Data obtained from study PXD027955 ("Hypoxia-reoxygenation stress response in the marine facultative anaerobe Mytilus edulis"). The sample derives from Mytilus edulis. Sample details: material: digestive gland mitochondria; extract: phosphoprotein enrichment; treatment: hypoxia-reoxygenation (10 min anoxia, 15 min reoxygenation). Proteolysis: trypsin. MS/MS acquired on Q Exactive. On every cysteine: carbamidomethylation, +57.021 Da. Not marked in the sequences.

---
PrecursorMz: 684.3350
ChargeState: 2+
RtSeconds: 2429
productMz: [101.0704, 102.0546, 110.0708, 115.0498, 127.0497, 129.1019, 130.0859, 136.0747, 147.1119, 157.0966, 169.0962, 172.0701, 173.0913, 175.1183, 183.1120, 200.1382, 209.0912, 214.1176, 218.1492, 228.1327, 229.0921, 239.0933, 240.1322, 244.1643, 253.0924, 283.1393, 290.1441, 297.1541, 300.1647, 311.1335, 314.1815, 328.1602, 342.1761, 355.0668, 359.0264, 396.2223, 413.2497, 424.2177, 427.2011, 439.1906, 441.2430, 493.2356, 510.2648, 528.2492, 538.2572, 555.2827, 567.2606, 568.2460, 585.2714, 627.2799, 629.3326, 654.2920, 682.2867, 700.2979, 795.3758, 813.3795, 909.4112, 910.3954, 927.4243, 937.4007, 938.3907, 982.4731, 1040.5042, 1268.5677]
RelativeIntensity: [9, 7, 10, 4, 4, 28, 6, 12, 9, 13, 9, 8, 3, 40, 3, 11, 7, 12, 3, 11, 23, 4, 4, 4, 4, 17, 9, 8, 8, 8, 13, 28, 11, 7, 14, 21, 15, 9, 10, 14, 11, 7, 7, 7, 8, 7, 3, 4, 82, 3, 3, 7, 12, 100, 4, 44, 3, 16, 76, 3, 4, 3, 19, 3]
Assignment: NNVISM(+15.99)VKDGM(+15.99)K
How sure: 0.90
Mods: oxidation on M6 and oxidation on M11 | Molecular formula: C55H98N16O20S2 | Calculated mass: 1366.6585 Da | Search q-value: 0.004 | Order not fixed by the main ion series: S5-M11
Ion assignments: y1-H2O 129.1019, y1-NH3 130.0859, y1 147.1119, b2 229.0921, a3 300.1647, b3-NH3 311.1335, b3 328.1602, a4 413.2497, b4-NH3 424.2177, b4 441.2430, b5-H2O 510.2648, y8-H2O 909.4112, y8-NH3 910.3954, y8 927.4243, y9 1040.5042